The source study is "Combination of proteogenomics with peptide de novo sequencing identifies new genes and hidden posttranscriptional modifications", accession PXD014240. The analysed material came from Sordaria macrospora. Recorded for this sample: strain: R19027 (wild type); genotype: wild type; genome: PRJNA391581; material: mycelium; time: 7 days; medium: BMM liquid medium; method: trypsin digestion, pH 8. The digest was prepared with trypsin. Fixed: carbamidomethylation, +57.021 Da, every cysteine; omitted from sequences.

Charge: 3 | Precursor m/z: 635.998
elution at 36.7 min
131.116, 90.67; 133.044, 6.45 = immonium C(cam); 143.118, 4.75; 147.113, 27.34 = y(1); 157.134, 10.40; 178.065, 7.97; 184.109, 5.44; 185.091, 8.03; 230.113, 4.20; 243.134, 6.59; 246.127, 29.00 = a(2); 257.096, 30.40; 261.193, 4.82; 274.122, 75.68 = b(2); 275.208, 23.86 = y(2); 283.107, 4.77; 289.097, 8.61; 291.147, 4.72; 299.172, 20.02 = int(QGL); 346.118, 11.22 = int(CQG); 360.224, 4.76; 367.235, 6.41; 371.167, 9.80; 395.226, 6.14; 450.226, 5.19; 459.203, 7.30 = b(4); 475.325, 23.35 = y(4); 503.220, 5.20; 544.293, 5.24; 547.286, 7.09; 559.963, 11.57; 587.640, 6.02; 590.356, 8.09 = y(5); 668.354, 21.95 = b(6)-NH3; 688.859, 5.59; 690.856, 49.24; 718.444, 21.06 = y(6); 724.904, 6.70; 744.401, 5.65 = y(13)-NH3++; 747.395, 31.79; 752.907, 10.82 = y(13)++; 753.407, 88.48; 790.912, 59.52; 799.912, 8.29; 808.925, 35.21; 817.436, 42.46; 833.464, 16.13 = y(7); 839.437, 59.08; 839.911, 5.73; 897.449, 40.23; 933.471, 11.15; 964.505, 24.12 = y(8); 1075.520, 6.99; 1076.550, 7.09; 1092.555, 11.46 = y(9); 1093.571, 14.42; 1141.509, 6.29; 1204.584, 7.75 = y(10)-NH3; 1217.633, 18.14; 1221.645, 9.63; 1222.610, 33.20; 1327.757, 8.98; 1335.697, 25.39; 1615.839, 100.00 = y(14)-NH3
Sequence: LCQGLLEQMDKDSIKK [99%]
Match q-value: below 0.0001
Protein: Glutamate decarboxylase (SMACR_12755, A0A8S8ZNC3)
Residues: 466-481
Protein's organism: Sordaria macrospora
Observed mass: 1904.972 Da
Residues the ladder does not order: L1-C2, L5-E7, S13-I14